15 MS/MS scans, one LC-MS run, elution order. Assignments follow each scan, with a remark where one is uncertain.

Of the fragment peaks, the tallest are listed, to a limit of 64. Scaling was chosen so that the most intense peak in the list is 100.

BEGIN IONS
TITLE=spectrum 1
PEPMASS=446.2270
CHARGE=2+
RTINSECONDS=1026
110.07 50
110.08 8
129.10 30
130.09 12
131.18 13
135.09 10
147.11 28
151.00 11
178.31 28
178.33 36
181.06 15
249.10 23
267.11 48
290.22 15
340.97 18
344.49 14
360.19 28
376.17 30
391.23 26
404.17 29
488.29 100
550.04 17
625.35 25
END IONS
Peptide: (+42.01)-SHHPPFK (75%)
Fragment assignments: Imm-H (110.07); y1-18 (129.10); y1-17 (130.09); y1 (147.11); b2-18 (249.10); b2 (267.11); a3 (376.17); y3 (391.23); b3 (404.17); y4 (488.29); y5 (625.35)

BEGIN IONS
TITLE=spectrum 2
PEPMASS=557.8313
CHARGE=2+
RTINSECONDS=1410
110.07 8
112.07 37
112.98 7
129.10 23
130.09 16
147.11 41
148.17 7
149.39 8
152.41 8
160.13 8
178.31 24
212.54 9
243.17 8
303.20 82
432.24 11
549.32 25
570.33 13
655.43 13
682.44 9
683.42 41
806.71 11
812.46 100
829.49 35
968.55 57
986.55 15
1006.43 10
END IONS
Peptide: unassigned

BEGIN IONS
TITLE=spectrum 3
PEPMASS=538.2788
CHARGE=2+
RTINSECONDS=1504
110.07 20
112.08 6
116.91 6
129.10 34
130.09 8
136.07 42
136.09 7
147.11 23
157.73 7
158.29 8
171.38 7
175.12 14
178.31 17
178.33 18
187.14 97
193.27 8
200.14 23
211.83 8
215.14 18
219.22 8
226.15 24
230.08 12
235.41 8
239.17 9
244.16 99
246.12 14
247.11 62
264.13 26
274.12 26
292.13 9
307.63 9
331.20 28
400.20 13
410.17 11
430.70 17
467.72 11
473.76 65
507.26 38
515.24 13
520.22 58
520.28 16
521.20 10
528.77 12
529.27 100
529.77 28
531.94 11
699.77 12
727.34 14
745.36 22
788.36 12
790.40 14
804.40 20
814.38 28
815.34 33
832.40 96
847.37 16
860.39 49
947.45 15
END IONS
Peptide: ERNPFTSPK (90%)
PTMs: none
Fragment assignments: y1-18 (129.10); y1-17 (130.09); y1 (147.11); y2-18 (226.15); y2 (244.16); y3 (331.20); b3 (400.20); y8^2 (473.76); parent-18^2 (529.27); parent-17^2 (529.77); b6-18 (727.34); b6 (745.36); y7 (790.40); a7 (804.40); b7-18 (814.38); b7 (832.40)

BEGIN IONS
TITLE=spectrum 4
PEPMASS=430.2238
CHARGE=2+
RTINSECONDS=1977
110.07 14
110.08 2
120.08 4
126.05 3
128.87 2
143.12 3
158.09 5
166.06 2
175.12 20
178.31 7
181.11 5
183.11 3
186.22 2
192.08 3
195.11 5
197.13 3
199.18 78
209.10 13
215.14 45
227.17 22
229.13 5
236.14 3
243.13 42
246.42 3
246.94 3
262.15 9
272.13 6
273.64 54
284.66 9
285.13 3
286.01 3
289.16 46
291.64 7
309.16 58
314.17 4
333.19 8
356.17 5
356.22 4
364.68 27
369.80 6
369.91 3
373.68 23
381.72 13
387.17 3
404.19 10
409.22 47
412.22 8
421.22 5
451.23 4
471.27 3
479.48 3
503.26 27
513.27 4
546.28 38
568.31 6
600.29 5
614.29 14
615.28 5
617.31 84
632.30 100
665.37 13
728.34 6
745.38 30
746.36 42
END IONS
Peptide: LEAHYAR (40%)
Fragment assignments: Imm-H (110.07); y1-17 (158.09); y1 (175.12); internal-AH-28 (181.11); internal-AH (209.10); a2 (215.14); y2-17 (229.13); b2 (243.13); y4^2 (273.64); y5^2 (309.16); b3 (314.17); y6-18^2 (364.68); y6^2 (373.68); y3 (409.22); b4 (451.23); y4 (546.28); y5-17 (600.29); b5 (614.29); y5 (617.31); y6-18 (728.34); y6 (746.36)
Apparently also in the isolation window: LLEVDNR (2+, m/z 429.74): b2 (227.17); y2 (289.16); b3 (356.22); y3 (404.19); y4 (503.26); y5 (632.30); y6 (745.38)

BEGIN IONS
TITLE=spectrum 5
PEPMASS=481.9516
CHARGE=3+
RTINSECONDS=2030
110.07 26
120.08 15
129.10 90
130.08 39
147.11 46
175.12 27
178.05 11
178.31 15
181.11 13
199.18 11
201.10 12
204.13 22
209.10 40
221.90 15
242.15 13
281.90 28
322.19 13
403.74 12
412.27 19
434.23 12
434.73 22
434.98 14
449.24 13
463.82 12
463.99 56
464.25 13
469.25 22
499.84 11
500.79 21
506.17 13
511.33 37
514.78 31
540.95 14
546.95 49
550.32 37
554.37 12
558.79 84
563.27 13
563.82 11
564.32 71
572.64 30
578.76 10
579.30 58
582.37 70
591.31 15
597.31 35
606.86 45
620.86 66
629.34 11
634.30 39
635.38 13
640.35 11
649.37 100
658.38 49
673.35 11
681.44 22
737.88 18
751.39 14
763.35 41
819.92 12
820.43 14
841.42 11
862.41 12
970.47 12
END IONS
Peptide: GRYPTRPTVVLGK (70%)
Fragment assignments: y1-18 (129.10); y1-17 (130.08); y1 (147.11); y2 (204.13); b9^2 (514.78); b10^2 (564.32); b11^2 (620.86); b12^2 (649.37)
Apparently also in the isolation window: RAAIVAVEAEGETK (3+, m/z 481.93): b4 (412.27); b5 (511.33); y5 (563.27); b6 (582.37); y6 (634.30); b7 (681.44); y7 (763.35); y8 (862.41)

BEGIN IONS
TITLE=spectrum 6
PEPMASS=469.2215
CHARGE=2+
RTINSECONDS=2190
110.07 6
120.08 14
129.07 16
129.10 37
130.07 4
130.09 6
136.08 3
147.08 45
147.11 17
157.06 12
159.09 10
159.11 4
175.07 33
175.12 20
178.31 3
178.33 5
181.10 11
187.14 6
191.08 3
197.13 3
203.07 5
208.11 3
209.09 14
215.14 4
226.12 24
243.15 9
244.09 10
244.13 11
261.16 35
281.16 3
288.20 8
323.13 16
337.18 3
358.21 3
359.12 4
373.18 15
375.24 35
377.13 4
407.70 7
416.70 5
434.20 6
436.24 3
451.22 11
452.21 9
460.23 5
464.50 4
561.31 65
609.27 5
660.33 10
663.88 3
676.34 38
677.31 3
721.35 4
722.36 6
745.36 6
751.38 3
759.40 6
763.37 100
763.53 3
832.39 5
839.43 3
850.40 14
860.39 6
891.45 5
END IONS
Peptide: SSSDWSIR (99%)
PTMs: none
Fragment assignments: a2 (147.08); b2-18 (157.06); Imm-W (159.09); b2 (175.07); y1 (175.12); internal-SD (203.07); b3-18 (244.09); y4^2 (281.16); y2 (288.20); y3-17 (358.21); b4-18 (359.12); y6-18^2 (373.18); y3 (375.24); b4 (377.13); y7-18^2 (416.70); y4 (561.31); y5 (676.34); y6-18 (745.36); y6 (763.37); y7-18 (832.39); y7 (850.40)

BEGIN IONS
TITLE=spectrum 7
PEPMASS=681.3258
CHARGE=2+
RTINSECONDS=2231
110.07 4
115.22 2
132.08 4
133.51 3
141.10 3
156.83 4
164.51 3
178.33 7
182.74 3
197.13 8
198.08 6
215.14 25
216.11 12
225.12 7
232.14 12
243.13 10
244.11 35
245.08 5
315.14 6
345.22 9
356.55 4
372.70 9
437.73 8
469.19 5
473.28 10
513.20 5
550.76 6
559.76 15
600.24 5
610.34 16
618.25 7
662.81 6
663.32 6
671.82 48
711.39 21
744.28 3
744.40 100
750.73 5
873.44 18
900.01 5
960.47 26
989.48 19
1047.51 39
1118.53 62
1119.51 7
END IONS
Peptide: GWASSEPGSQSLR (85%)
PTMs: none
Fragment assignments: a2 (216.11); b2 (244.11); b3 (315.14); y7^2 (372.70); b6-18 (600.24); b6 (618.25); y7 (744.40); y8 (873.44); y9 (960.47); y10 (1047.51); y11 (1118.53)
Apparently also in the isolation window: EIEDYTHQIGR (2+, m/z 680.83): y2 (232.14); b2 (243.13); y3 (345.22); y4 (473.28); y5 (610.34); y6 (711.39); y8 (989.48)

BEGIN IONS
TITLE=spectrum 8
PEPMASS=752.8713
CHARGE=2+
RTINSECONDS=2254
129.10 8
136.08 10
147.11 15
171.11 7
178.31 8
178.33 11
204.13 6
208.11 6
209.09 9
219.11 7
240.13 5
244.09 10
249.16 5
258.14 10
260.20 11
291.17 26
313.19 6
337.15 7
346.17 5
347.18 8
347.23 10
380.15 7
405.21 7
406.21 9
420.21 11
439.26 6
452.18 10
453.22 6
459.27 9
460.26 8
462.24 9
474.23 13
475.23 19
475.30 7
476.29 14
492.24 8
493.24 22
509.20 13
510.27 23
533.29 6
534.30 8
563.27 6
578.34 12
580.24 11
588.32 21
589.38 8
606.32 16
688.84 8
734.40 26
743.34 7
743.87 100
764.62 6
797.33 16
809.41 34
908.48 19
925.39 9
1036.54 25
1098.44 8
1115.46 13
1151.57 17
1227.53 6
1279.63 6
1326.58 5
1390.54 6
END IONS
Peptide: QPGADGAVGNYSQLK (98%)
PTMs: none
Protein: MIF4G/MA4 domain-containing protein (FGENESH: predicted gene_1.313, A0A0K3C716)
Organism: Rhodotorula toruloides
Fragment assignments: y1-18 (129.10); Imm-Y (136.08); y1 (147.11); internal-AV (171.11); b2-18 (208.11); b2-17 (209.09); internal-GAD (244.09); y2 (260.20); b4-17 (337.15); y7^2 (405.21); b5-17 (452.18); internal-YSQL (492.24); b6-17 (509.20); y10-17^2 (510.27); b7-17 (580.24); y14^2 (688.84); parent-18^2 (743.87); y7 (809.41); y8 (908.48); y10 (1036.54); y11 (1151.57); b13-18 (1227.53); y13 (1279.63)

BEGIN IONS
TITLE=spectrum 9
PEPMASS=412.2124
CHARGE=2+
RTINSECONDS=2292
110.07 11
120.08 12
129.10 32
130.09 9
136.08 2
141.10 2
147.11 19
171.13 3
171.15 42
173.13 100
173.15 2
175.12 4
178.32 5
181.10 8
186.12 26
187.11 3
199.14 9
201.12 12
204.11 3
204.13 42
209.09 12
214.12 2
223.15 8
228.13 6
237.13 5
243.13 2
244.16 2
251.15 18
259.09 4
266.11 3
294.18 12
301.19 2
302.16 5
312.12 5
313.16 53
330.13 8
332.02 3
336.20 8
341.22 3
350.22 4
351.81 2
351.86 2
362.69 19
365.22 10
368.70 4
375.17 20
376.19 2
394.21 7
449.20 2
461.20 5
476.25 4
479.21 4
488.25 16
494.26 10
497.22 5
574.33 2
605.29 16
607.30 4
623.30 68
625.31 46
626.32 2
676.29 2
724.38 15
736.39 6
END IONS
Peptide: SLEEAFK (95%)
PTMs: none
Protein: BY PROTMAP: gi|472581969|gb|EMS19677.1| NmrA family transcriptional regulator [Rhodosporidium toruloides NP11] gi|647395016|emb|CDR36252.1| RHTO0S01e17568g1_1 [Rhodosporidium toruloides] (FGENESH: predicted gene_1.798, A0A0K3C8J1)
Organism: Rhodotorula toruloides
Fragment assignments: Imm-F (120.08); y1-18 (129.10); y1-17 (130.09); y1 (147.11); a2 (173.13); b2 (201.12); y2 (294.18); internal-EEA-18 (312.12); internal-EEA (330.13); y3 (365.22); y6^2 (368.70); y4-18 (476.25); y4 (494.26); y5-18 (605.29); y5 (623.30); y6 (736.39)

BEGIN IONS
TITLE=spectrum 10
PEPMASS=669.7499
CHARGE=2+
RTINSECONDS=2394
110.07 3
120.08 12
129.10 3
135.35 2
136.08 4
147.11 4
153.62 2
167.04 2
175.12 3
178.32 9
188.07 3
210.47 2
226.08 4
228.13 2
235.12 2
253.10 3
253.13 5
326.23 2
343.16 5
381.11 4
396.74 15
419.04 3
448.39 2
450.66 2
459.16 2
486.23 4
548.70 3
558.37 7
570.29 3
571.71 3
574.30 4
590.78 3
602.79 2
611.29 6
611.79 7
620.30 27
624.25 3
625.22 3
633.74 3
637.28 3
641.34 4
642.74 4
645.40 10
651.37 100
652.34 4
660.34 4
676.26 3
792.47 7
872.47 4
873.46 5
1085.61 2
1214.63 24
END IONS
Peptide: no confident match

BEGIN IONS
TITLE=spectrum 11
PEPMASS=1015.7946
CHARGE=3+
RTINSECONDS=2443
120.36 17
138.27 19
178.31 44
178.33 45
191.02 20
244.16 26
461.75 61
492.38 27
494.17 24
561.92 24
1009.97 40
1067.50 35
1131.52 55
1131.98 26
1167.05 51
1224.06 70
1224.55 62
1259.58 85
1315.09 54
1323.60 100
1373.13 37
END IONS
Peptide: GGDAVQANAQDGSGYNNANFATPPDGQRPR (90%)
PTMs: none
Fragment assignments: y8^2 (461.75); y19^2 (1009.97); y20^2 (1067.50); y21^2 (1131.52); y22^2 (1167.05); y23^2 (1224.06); y24^2 (1259.58); y25-17^2 (1315.09); y25^2 (1323.60); y26^2 (1373.13)

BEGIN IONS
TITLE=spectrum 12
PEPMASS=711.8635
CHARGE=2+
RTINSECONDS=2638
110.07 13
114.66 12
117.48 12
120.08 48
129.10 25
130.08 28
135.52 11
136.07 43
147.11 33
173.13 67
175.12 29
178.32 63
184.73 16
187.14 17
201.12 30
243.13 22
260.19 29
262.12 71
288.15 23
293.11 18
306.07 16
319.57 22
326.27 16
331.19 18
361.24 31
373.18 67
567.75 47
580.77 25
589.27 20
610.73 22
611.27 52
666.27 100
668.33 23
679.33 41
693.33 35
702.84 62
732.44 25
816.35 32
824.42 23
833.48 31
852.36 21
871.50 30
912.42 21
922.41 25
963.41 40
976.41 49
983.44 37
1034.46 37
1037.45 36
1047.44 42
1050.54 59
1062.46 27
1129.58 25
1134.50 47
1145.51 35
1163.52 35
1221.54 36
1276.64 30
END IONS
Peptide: none found

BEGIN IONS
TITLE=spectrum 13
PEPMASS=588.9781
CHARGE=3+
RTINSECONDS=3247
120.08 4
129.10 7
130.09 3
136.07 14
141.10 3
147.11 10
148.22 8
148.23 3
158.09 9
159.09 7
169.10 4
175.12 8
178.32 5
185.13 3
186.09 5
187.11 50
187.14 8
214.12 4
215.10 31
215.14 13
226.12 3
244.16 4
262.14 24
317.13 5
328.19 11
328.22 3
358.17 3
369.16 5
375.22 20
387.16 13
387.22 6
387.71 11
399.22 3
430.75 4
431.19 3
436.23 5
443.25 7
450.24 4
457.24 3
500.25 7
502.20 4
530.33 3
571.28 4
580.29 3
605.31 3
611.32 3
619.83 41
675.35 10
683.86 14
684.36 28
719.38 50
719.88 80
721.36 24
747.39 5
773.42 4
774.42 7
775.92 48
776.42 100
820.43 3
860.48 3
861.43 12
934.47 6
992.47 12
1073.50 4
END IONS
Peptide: DVLAQPAGPRDDELLR (90%)
PTMs: none
Fragment assignments: y1-17 (158.09); y1 (175.12); a2 (187.11); b2 (215.10); internal-PAG (226.12); b3 (328.19); internal-RDD (387.16); b4 (399.22); y7-17^2 (450.24); y4 (530.33); y11-17^2 (611.32); y11^2 (619.83); y12-17^2 (675.35); y12^2 (683.86); y13^2 (719.38); y13^2 M+1 (719.88); y14^2 (775.92)

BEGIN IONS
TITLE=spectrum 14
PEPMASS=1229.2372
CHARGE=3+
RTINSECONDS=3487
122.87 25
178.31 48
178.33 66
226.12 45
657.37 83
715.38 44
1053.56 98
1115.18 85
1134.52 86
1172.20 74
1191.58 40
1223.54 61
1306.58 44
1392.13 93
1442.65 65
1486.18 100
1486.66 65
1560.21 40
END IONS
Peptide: ATLGPQFSTGNGAGGEDAQMEVEQQEPEGLPADARK (60%)
Fragment assignments: internal-PQ (226.12); y6 (657.37); b7 (715.38); y10 (1053.56); parent-17^3 (1223.54); y25^2 (1306.58); y27^2 (1392.13); y28^2 (1442.65); y29^2 (1486.18)

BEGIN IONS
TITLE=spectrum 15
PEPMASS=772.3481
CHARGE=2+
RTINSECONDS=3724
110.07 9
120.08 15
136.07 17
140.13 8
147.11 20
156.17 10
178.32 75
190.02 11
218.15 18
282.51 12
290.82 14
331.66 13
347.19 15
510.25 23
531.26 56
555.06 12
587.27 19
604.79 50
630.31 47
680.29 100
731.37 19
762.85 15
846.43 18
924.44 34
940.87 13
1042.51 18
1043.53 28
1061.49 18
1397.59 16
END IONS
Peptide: no reliable match

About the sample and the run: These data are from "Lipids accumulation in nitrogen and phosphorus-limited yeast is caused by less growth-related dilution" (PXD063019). Organisms in this study: Yarrowia lipolytica and Rhodotorula toruloides. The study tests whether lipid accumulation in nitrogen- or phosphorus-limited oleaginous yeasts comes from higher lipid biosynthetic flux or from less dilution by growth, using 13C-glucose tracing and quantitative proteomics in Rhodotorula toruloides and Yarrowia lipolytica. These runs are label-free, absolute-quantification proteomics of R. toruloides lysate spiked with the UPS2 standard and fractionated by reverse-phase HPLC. Recorded for this sample: strain: IFO0880; material: cells; method: label-free data-dependent acquisition, Orbitrap Fusion Lumos. Protein cleavage by trypsin. Precursors were fragmented using HCD.